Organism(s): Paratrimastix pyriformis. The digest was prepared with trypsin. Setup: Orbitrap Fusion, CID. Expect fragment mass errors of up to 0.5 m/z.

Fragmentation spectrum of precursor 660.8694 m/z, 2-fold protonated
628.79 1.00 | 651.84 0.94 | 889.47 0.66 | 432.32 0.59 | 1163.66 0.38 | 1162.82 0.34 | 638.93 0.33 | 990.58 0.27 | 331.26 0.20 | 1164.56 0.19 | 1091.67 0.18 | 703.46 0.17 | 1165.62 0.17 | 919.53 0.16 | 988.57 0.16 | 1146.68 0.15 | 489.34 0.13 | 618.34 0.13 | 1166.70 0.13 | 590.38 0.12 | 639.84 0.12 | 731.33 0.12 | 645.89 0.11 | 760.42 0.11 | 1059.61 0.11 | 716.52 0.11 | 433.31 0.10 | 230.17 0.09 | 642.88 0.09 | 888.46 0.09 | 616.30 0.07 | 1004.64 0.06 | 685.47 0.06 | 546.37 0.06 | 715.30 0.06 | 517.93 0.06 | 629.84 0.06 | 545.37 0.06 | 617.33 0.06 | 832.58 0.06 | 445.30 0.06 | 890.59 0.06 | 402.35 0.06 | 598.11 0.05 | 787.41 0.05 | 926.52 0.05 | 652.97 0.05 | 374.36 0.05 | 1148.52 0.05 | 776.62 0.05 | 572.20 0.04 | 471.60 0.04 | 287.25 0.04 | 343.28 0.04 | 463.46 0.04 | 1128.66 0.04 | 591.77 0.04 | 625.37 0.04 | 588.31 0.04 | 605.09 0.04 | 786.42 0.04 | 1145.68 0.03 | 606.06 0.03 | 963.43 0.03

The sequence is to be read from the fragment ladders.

The precursor m/z of 660.8694 at charge 2+ translates to a neutral mass of 1319.724 Da.

y ladder (C-terminus first), start = water + proton (19.018):
y? 432.32: +413.30 = a stretch of undetermined residues
y? 618.34: +186.02 = a gap consistent with W, or A + D, or E + G, or S + V
y? 731.33: +112.99 = L/I
y? 832.58: +101.25 = T
y? 919.53: +86.95 = S
y? 990.58: +71.05 = A
From the last y ion to the intact peptide (MH+): 330.15 = T with the terminal +229.16

Reading the b ions from the N-terminus, with a proton (1.007) as the start:
b1 331.26: +330.25 = T with the terminal +229.16
b2 402.35: +71.09 = A
b3 489.34: +86.99 = S
b4 590.38: +101.04 = T
b5 703.46: +113.08 = L/I
b6 760.42: +56.96 = G
b7 889.47: +129.05 = E
b8 988.57: +99.10 = V
b9 1059.61: +71.04 = A
b10 1146.68: +87.07 = S
From the last b ion to the whole peptide (MH+, less water): 156.04 = R

[+229.1629]-TASTIGEVASR matches; calculated mass 1319.725 Da. Telling L from I takes more than these masses.

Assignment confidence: secure
Labelled peaks: [(651.84, "p-H2O++"), (889.47, "b7"), (432.32, "y4"), (990.58, "y10"), (331.26, "b1"), (703.46, "b5"), (919.53, "y9"), (988.57, "b8"), (1146.68, "b10"), (489.34, "b3"), (618.34, "y6"), (590.38, "b4"), (731.33, "y7"), (760.42, "b6"), (1059.61, "b9"), (433.31, "y4 isotope"), (685.47, "b5-H2O"), (832.58, "y8"), (890.59, "b7 isotope"), (402.35, "b2"), (374.36, "a2"), (1128.66, "b10-H2O")]